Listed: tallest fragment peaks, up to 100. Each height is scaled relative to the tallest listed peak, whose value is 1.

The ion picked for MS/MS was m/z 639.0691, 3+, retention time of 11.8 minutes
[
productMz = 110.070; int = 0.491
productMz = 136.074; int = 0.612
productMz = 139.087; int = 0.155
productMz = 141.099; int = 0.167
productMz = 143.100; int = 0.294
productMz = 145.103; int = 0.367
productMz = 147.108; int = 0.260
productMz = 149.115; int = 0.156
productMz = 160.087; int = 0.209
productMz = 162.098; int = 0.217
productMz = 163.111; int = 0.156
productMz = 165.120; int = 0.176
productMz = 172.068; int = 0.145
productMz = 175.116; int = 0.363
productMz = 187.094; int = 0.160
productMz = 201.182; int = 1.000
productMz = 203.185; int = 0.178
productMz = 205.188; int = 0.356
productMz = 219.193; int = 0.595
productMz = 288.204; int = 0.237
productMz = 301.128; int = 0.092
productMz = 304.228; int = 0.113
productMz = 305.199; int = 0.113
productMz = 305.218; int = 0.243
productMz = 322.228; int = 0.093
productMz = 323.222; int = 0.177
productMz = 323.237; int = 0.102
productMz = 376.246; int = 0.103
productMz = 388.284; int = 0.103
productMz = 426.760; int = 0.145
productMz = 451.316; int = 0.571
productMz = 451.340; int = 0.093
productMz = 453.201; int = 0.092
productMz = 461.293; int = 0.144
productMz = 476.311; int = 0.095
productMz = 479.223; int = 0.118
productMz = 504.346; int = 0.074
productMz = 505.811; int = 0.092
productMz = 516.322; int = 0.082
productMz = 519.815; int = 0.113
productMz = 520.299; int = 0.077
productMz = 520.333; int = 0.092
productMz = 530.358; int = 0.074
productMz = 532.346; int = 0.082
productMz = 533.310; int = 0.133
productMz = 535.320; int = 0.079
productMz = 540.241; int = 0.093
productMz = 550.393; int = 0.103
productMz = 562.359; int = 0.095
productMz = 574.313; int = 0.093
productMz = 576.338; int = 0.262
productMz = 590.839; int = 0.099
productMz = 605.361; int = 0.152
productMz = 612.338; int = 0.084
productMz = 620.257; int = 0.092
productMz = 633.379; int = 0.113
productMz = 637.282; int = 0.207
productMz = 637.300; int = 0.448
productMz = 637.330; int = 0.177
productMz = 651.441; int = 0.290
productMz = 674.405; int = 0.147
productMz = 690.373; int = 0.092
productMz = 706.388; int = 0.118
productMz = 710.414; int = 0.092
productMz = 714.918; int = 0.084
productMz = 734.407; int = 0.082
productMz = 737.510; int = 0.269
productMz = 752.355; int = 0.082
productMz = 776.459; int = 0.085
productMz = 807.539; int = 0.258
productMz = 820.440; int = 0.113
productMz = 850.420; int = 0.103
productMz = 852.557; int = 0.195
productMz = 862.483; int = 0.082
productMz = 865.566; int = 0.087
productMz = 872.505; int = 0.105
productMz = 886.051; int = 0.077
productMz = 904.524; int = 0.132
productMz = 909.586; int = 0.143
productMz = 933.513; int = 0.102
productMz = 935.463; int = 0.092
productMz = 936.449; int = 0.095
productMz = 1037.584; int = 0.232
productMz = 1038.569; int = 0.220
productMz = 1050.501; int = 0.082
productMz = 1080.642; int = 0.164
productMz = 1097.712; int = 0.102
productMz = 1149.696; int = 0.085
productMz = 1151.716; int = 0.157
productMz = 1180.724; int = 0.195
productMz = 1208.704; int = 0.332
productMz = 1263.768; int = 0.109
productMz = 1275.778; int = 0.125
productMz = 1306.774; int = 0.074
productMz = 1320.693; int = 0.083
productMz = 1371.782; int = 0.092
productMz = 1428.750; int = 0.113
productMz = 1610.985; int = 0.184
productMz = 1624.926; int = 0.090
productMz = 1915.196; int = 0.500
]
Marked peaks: 305.218 is whole tag; 451.316 is y1; 519.815 is b4++; 532.346 is y7++; 550.393 is y2; 576.338 is b5++; 651.441 is y3; 674.405 is b7-H2O++; 737.510 is b1; 852.557 is b2; 909.586 is b3; 1151.716 is b5
Peptide call: (itraq8)-K(itraq8)N(deam)GEILTVK(itraq8) [0.80]
Measured neutral mass: 1914.185 Da

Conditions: Origin (species): Arachis hypogaea. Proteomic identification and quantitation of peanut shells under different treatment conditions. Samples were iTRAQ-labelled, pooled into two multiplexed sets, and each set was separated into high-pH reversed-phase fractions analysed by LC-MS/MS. Digest: trypsin. Acquisition instrument: TripleTOF 5600.